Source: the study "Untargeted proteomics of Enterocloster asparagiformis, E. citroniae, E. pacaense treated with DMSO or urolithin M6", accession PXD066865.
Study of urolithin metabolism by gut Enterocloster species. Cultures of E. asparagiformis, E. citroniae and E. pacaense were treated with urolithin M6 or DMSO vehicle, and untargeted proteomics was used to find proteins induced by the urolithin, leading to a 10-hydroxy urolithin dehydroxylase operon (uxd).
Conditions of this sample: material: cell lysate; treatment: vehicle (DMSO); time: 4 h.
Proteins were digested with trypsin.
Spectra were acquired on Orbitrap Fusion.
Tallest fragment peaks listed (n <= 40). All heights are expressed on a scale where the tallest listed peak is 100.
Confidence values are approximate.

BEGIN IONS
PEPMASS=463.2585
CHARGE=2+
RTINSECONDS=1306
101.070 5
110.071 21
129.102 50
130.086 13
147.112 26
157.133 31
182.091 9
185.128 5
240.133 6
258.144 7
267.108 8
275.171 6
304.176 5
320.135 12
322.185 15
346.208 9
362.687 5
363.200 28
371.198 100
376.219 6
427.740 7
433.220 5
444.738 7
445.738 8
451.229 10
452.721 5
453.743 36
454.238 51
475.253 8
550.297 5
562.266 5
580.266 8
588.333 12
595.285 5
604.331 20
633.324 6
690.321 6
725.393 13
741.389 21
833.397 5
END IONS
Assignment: AIHEVTQK (very high)
Modified residues: none
Matched intensity: 61%
Cleavages seen: 7 of 7
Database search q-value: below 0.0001
Neutral mass: 924.502 Da
Matched peaks: 101.070 [immonium Q], 110.071 [immonium H], 129.102 [y1-H2O], 130.086 [y1-NH3], 147.112 [y1], 157.133 [a2], 185.128 [b2], 258.144 [y2-NH3], 267.108 [int. HE], 275.171 [y2], 304.176 [b3-H2O], 322.185 [b3], 362.687 [y6-NH3++], 371.198 [y6++], 376.219 [y3], 427.740 [y7++], 433.220 [b4-H2O], 451.229 [b4], 550.297 [b5], 604.331 [y5], 741.389 [y6]